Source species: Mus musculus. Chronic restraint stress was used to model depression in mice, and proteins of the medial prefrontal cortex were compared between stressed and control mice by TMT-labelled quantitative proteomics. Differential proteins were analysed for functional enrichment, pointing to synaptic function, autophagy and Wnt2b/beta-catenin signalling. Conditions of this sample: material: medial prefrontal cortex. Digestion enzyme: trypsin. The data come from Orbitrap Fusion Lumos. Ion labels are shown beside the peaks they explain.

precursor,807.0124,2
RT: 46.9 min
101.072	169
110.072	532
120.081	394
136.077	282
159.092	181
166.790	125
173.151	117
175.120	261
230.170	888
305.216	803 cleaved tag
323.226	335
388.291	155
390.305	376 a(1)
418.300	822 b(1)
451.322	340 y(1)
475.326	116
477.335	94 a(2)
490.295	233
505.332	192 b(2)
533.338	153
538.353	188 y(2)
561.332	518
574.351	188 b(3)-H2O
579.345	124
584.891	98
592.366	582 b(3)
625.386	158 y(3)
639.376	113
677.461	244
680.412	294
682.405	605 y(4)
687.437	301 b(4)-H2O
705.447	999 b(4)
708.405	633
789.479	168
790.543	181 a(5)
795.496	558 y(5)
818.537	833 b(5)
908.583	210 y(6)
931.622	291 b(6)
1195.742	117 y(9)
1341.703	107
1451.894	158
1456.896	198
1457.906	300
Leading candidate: [TMTpro]-LSSLIIGSSK[TMTpro]
Confidence: almost certain
PTMs: a TMTpro tag on the N-terminus and a TMTpro tag on K10
Precursor mass error: +2.8 ppm
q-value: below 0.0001
Precursor neutral mass: 1612.010 Da
Residues the ladder does not order: none